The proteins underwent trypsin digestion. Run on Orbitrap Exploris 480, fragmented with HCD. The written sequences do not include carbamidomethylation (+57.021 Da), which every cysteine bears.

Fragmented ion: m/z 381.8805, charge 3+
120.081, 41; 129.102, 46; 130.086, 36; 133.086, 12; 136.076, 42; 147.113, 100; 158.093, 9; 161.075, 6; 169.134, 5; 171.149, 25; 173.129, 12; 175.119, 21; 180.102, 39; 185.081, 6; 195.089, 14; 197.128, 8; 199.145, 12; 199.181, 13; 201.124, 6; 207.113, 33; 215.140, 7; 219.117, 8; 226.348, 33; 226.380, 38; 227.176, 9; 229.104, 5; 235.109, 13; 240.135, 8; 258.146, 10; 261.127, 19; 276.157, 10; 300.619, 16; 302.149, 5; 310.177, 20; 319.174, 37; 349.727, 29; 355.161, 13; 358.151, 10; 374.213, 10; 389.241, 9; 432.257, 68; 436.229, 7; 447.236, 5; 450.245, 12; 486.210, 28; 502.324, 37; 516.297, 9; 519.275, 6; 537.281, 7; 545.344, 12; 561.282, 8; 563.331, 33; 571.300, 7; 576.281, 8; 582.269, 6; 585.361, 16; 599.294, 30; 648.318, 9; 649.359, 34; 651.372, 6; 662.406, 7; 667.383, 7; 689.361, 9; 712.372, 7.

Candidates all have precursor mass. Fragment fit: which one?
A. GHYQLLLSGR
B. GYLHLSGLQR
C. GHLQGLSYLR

A fits best.

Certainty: almost certain, 99%
Assigned peaks: {"y1": 175.12, "y3": 319.17, "y4": 432.26, "y5": 545.34, "b2": 195.09, "b3": 358.15, "b4": 486.21, "b5": 599.29, "b6": 712.37, "y1-NH3": 158.09, "y3-NH3": 302.15, "b5-NH3": 582.27, "a5": 571.30, "internal-LSG-H2O": 240.14, "internal-LSG": 258.15, "immonium Y": 136.08}